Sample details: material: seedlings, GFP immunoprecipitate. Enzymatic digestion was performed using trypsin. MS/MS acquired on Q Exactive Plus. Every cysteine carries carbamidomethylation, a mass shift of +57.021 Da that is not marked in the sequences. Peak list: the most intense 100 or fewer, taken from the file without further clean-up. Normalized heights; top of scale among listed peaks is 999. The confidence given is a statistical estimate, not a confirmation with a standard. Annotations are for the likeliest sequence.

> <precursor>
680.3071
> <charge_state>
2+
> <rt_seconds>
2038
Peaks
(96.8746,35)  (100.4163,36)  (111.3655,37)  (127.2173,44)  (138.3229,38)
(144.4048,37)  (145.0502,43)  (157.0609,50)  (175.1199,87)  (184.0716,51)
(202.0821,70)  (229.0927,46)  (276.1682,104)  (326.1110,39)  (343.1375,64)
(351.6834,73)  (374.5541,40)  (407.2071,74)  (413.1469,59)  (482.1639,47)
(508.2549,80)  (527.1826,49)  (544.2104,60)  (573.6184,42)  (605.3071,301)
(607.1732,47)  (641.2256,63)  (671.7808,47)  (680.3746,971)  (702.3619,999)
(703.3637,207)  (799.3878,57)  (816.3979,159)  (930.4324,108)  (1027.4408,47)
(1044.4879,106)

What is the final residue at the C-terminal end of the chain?
Arginine, symbol R.

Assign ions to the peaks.
y1 (175.1199), y2 (276.1682), y3 (407.2071), y4 (508.2549), y5 (605.3071), y6 (702.3619), y6^2+ (351.6834), y7 (816.3979), y9 (1044.4879), b2 (202.0821), b5 (544.2104), b2-H2O (184.0716), b5-NH3 (527.1826), b6-NH3 (641.2256), int(NN) (229.0927), int(NNN) (343.1375), y6 13C (703.3637)

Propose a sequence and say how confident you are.
NSNNNNPPTMTR [secure, 99%]

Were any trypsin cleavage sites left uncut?
No missed sites.

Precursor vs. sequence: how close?
Using the theoretical m/z of 680.3071, one obtains an error of 0.0 ppm.

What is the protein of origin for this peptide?
AT-hook motif nuclear-localized protein 15 (AHL15, Q9M2S3), residues 30 to 41.

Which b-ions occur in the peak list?
b2 and b5.